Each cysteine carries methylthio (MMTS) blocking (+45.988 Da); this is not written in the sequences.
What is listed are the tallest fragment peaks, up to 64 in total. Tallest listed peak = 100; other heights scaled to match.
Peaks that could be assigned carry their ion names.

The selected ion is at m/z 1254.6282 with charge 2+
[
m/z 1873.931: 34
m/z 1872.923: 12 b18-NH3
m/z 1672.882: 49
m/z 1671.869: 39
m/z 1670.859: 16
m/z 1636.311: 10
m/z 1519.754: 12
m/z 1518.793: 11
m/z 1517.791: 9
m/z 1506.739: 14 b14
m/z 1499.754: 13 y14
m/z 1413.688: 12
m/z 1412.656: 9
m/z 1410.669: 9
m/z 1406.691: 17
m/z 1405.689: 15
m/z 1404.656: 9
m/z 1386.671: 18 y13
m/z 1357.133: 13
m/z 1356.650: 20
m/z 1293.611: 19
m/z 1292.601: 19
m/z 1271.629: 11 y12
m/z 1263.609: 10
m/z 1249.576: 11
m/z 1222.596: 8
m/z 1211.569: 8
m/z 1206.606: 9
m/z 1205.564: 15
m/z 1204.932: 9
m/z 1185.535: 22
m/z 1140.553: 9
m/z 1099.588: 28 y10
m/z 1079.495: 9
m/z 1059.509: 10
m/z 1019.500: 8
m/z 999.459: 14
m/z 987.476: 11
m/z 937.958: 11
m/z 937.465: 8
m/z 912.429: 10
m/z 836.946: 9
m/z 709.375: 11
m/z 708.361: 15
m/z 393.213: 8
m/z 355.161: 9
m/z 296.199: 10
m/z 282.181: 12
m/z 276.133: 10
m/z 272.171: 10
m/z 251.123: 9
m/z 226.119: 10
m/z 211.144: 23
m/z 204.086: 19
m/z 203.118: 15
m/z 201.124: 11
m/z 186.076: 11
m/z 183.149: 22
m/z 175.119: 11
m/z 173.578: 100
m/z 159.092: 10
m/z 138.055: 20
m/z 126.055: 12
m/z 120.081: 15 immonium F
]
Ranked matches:
1. LFQSFSDALIDGDPQAALEELTK | 60%

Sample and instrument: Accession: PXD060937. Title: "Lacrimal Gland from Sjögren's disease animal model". Sample source (organism): Mus musculus. Sample conditions: material: lacrimal gland; strain: NOR/LtJ (NOD-derived); health: Sjögren's disease model (dry eye); time: 38 weeks of age; extract: urea lysate, S-Trap tryptic digest. The digestion used trypsin. Acquisition: HCD on Orbitrap Fusion ETD.